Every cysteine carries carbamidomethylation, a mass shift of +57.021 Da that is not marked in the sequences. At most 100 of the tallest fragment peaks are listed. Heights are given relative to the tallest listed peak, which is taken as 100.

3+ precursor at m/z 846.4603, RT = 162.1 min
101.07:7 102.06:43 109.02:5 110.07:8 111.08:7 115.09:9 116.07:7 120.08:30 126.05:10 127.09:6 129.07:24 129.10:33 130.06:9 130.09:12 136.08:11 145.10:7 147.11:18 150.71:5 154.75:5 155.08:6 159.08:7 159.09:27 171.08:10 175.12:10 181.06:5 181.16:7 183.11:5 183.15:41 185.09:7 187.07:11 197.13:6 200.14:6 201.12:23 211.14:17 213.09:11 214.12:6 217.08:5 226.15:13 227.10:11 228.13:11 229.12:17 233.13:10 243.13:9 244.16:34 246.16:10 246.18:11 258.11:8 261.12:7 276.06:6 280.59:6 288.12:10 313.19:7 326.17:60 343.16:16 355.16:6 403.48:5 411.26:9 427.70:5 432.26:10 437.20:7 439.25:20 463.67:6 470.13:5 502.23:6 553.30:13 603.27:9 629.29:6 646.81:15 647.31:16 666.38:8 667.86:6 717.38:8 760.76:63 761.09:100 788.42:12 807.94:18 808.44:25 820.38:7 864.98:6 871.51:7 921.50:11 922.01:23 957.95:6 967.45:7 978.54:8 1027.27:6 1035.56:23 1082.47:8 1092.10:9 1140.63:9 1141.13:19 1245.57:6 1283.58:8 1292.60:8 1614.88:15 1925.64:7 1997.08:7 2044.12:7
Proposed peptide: AGEPLDINIPYTASPKPDIIWVK [fairly confident, 90%]
Mods: none
Precursor error: +0.5 ppm
Share of listed intensity explained: 39%
Bond coverage: 9 of 22
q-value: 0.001
Protein match: non-specific serine/threonine protein kinase (bma-unc-22, A0A0K0JSP5)
Residues: 4066-4088
Protein's organism: Brugia malayi
Measured neutral mass: 2536.359 Da
Order not fixed by the main ion series: A1-G2, D6-I7, N8-I9, P10-I20
Marked peaks: a2 = 101.07, E immonium = 102.06, b2 = 129.07, y1-H2O = 129.10, y1-NH3 = 130.09, Y immonium = 136.08, y1 = 147.11, W immonium = 159.09, y2 = 246.18, b3 = 258.11, b4 = 355.16, y3 = 432.26, y20+++ = 760.76, y20+++ M+1 = 761.09, y14++ = 807.94, y14++ M+1 = 808.44, y16++ = 921.50, y18++ = 1035.56, y19++ = 1092.10, y20++ = 1140.63, y20++ M+1 = 1141.13, y14 = 1614.88

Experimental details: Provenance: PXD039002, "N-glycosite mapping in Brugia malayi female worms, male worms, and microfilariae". In terms of species, the sample is from Brugia malayi. Sample details: material: whole worms; time: adult male; treatment: PNGase F deglycosylation in 18O water; extract: total tryptic peptides (no enrichment). Proteins were subjected to digestion with trypsin. Measured on Q Exactive.